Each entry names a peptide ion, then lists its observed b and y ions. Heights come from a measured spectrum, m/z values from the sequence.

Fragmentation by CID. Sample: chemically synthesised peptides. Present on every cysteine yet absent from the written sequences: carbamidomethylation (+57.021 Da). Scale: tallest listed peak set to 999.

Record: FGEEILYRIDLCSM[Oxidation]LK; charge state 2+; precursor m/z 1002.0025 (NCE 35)
334.140 23 b3
407.232 15 y3
463.182 38 b4
494.264 90 y4
498.249 10 y8++
561.303 4 b9++
576.266 26 b5
576.299 26 y9++
618.817 45 b10++
654.295 82 y5
675.359 24 b11++
689.350 16 b6
767.379 468 y6
770.915 174 y12++
835.436 363 y13++
852.414 31 b7
872.408 189 b14++
882.406 151 y7
899.958 72 y14++
928.468 99 y15++
928.950 99 b15++
995.490 48 y8
1008.515 83 b8
1121.599 138 b9
1151.591 89 y9
1236.626 999 b10
1314.654 84 y10
1349.710 348 b11
1427.739 83 y11
1509.741 245 b12
1540.823 12 y12
1596.773 55 b13
1743.808 54 b14
1856.892 69 b15

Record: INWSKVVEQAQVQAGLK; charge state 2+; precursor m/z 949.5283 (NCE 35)
317.218 41 y3
388.255 105 y4
414.214 73 b3
501.246 94 b4
516.314 140 y5
536.293 4 y10++
578.311 7 b10++
615.382 176 y6
629.341 85 b5
635.362 8 y12++
642.341 21 b11++
691.875 18 b12++
699.409 107 y13++
728.409 330 b6
742.925 103 y14++
743.441 250 y7
755.904 25 b13++
791.423 29 b14++
814.478 328 y8
819.934 28 b15++
827.477 321 b7
835.965 184 y15++
876.476 38 b16++
892.986 82 y16++
942.537 84 y9
956.520 77 b8
1071.579 700 y10
1084.579 107 b9
1155.616 132 b10
1170.648 999 y11
1269.716 679 y12
1283.674 91 b11
1382.743 143 b12
1397.811 127 y13
1484.843 104 y14
1510.801 85 b13
1581.838 73 b14
1638.860 17 b15
1670.922 15 y15
1751.944 33 b16
1784.965 1 y16

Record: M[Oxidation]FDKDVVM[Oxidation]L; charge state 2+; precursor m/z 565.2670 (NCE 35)
279.137 220 y2
295.111 32 b2
327.134 3 b5++
360.702 3 y6++
378.206 56 y3
410.138 9 b3
418.215 1 y7++
426.202 37 b7++
477.274 37 y4
499.720 999 b8++
538.233 18 b4
592.301 2 y5
653.260 10 b5
720.396 7 y6
752.328 91 b6
835.423 40 y7
851.397 400 b7
982.491 7 y8
998.432 27 b8

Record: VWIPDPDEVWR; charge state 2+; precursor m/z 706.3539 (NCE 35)
286.155 309 b2
361.198 7 y2
399.239 225 b3
401.198 2 y6++
460.267 3 y3
496.292 3 b4
507.238 33 y8++
563.780 172 y9++
589.309 5 y4
611.319 25 b5
656.820 8 y10++
801.389 44 y6
823.398 3 b7
916.416 8 y7
952.441 2 b8
1013.469 999 y8
1051.510 7 b9
1126.553 109 y9
1237.589 5 b10
1312.632 1 y10

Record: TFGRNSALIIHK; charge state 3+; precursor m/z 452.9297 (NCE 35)
147.113 12 y1
199.132 17 y3++
249.123 76 b2
255.674 32 y4++
284.172 17 y2
288.648 6 b5++
306.145 7 b3
312.216 62 y5++
332.164 29 b6++
347.734 23 y6++
367.683 98 b7++
391.250 22 y7++
397.256 126 y3
424.225 86 b8++
462.246 12 b4
480.767 49 b9++
510.340 220 y4
526.322 14 y9++
537.309 12 b10++
554.833 999 y10++
576.289 22 b5
605.838 113 b11++
623.424 212 y5
628.367 142 y11++
663.321 12 b6
694.461 18 y6
734.358 83 b7
781.493 3 y7
847.442 54 b8
895.536 1 y8
960.526 10 b9
1073.610 10 b10

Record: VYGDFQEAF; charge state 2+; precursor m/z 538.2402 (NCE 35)
166.086 442 y1
237.123 99 y2
263.139 26 b2
320.160 24 b3
366.166 117 y3
435.187 164 b4
494.225 203 y4
582.256 143 b5
641.293 59 y5
710.314 220 b6
756.320 11 y6
813.341 31 y7
839.357 198 b7
910.394 999 b8
976.405 6 y8

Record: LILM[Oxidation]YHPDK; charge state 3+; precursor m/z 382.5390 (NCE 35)
131.574 5 y2++
147.113 42 y1
180.100 96 y3++
227.175 999 b2
248.629 8 y4++
262.140 17 y2
330.161 60 y5++
340.259 57 b3
359.193 225 y3
394.212 28 b6++
442.739 27 b7++
487.295 63 b4
496.251 30 y4
500.252 64 b8++
516.763 724 y8++
650.358 20 b5
659.315 192 y5
787.417 3 b6
806.350 31 y6
884.470 1 b7
919.434 3 y7

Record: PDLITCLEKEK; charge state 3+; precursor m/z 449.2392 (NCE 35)
147.113 39 y1
202.629 37 y3++
213.087 289 b2
267.150 10 y4++
276.155 43 y2
323.692 40 y5++
326.171 164 b3
404.250 182 y3
439.255 142 b4
454.231 79 y7++
510.773 275 y8++
533.293 270 y4
535.781 16 b9++
540.303 63 b5
567.315 923 y9++
600.302 115 b10++
624.829 999 y10++
646.377 216 y5
700.333 111 b6
806.408 67 y6
813.417 9 b7
907.455 74 y7
942.460 55 b8
1020.539 11 y8
1070.555 2 b9

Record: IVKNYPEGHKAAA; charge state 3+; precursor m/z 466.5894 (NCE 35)
161.092 24 y2
171.131 18 b3++
213.160 86 b2
228.152 21 b4++
232.129 3 y3
249.145 23 y5++
277.656 63 y6++
309.684 24 b5++
341.255 15 b3
358.211 26 b6++
360.224 31 y4
390.704 95 y8++
451.243 205 b8++
455.298 340 b4
472.235 9 y9++
497.283 27 y5
519.772 46 b9++
529.257 111 y10++
554.305 185 y6
583.819 140 b10++
593.304 999 y11++
618.361 136 b5
619.338 69 b11++
642.838 448 y12++
654.857 126 b12++
683.347 21 y7
715.414 7 b6
780.400 51 y8
844.456 33 b7
901.478 3 b8
943.463 5 y9
1057.506 16 y10

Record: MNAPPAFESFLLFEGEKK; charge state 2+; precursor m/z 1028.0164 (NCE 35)
317.128 4 b3
404.250 1 y3
414.181 4 b4
461.272 21 y4
511.233 1 b5
582.270 12 b6
590.314 17 y5
599.329 2 y10++
729.339 26 b7
737.383 55 y6
737.385 55 y12++
772.903 6 y13++
821.430 24 y14++
850.467 38 y7
858.381 13 b8
869.956 999 y15++
905.475 185 y16++
945.413 13 b9
954.964 16 b17++
962.496 29 y17++
963.551 34 y8
1092.482 7 b10
1110.619 19 y9
1197.651 55 y10
1205.566 16 b11
1318.650 17 b12
1326.694 58 y11
1465.718 17 b13
1473.762 39 y12
1544.800 12 y13
1594.761 14 b14
1641.852 54 y14
1651.782 1 b15
1738.905 28 y15
1780.825 6 b16
1809.942 4 y16
1908.920 1 b17

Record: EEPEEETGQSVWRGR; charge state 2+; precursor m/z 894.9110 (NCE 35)
259.092 4 b2
356.145 34 b3
388.242 6 y3
444.744 3 y7++
473.254 11 y8++
485.188 29 b4
523.778 118 y9++
574.321 10 y4
588.299 114 y10++
614.230 13 b5
652.821 248 y11++
673.389 9 y5
717.342 19 y12++
743.273 65 b6
760.421 16 y6
765.868 999 y13++
807.855 3 b14++
830.390 158 y14++
844.321 5 b7
888.480 10 y7
901.342 1 b8
945.501 15 y8
1029.401 63 b9
1046.549 31 y9
1116.433 5 b10
1175.592 8 y10
1215.501 2 b11
1304.634 4 y11
1401.580 5 b12
1433.677 2 y12
1530.729 2 y13
1557.682 15 b13
1614.703 16 b14

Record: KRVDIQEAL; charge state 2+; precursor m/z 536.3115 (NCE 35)
203.139 51 y2
250.153 2 b4++
285.203 22 b2
306.695 3 b5++
332.182 29 y3
370.724 53 b6++
384.272 25 b3
460.240 25 y4
470.764 999 b8++
472.264 9 y8++
499.299 156 b4
573.324 48 y5
612.383 108 b5
688.351 2 y6
740.441 175 b6
787.420 8 y7
869.484 114 b7
940.521 34 b8
943.521 26 y8

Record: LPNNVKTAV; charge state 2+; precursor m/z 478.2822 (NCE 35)
189.123 20 y2
209.637 1 y4++
211.144 31 b2
259.171 1 y5++
290.171 16 y3
316.192 1 y6++
325.187 13 b3
333.700 4 b6++
373.214 23 y7++
384.224 7 b7++
418.266 85 y4
419.743 83 b8++
421.740 999 y8++
439.230 28 b4
517.334 54 y5
538.298 126 b5
631.377 47 y6
666.393 86 b6
745.420 124 y7
767.441 22 b7
838.478 44 b8
842.473 51 y8

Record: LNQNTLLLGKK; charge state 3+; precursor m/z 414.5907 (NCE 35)
138.108 4 y2++
147.113 21 y1
166.618 2 y3++
223.160 1 y4++
228.134 150 b2
275.208 6 y2
332.229 211 y3
356.193 15 b3
445.313 329 y4
470.236 10 b4
507.819 542 y9++
558.397 342 y5
564.840 999 y10++
571.283 155 b5
671.481 21 y6
684.367 103 b6
772.529 7 y7
797.452 50 b7
886.572 8 y8
910.536 3 b8
967.557 2 b9